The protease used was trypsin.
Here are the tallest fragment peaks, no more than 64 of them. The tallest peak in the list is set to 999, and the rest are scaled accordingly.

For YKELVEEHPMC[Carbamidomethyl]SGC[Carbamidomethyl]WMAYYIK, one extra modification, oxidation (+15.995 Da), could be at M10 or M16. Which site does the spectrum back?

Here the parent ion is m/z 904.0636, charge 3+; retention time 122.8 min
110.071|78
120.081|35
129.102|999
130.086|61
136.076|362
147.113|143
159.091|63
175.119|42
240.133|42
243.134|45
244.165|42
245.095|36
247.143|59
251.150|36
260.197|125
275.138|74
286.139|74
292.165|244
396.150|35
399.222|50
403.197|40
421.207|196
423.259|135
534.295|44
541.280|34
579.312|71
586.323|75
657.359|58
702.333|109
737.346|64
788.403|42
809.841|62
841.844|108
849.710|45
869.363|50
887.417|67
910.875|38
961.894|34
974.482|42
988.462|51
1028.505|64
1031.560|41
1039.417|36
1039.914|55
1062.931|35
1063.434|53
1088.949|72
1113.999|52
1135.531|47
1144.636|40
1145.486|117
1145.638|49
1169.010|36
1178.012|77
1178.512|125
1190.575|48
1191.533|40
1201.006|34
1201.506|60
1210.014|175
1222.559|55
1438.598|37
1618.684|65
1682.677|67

y6 at 788.403, y7 at 974.482 and y9 at 1191.533: consistent with M10, not with M16. The site is M10, that is, YKELVEEHPM[Oxidation]C[Carbamidomethyl]SGC[Carbamidomethyl]WMAYYIK.

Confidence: 99%
Fragment matches: 147.113 -> y1, 260.197 -> y2, 423.259 -> y3, 586.323 -> y4, 657.359 -> y5, 788.403 -> y6, 974.482 -> y7, 1191.533 -> y9, 1438.598 -> y11, 1682.677 -> y13, 841.844 -> y13(2+), 1039.417 -> y16(2+), 1088.949 -> y17(2+), 1145.486 -> y18(2+), 1210.014 -> y19(2+), 849.710 -> y20(3+), 292.165 -> b2, 421.207 -> b3, 534.295 -> b4, 1028.505 -> b8, 961.894 -> b15(2+), 1062.931 -> b17(2+), 129.102 -> y1-H2O, 130.086 -> y1-NH3, 1618.684 -> y13-CH4SO, 809.841 -> y13-CH4SO(2+), 1178.012 -> y19-CH4SO(2+), 1201.006 -> y19-H2O(2+), 1201.506 -> y19-NH3(2+), 275.138 -> b2-NH3, 403.197 -> b3-H2O, 243.134 -> EL internal, 245.095 -> PM[Oxidation] internal, 396.150 -> EEH internal, 110.071 -> immonium H, 136.076 -> immonium Y, 159.091 -> immonium W, 1039.914 -> y16(2+) M+1, 1063.434 -> b17(2+) M+1, 1178.512 -> y19-CH4SO(2+) M+1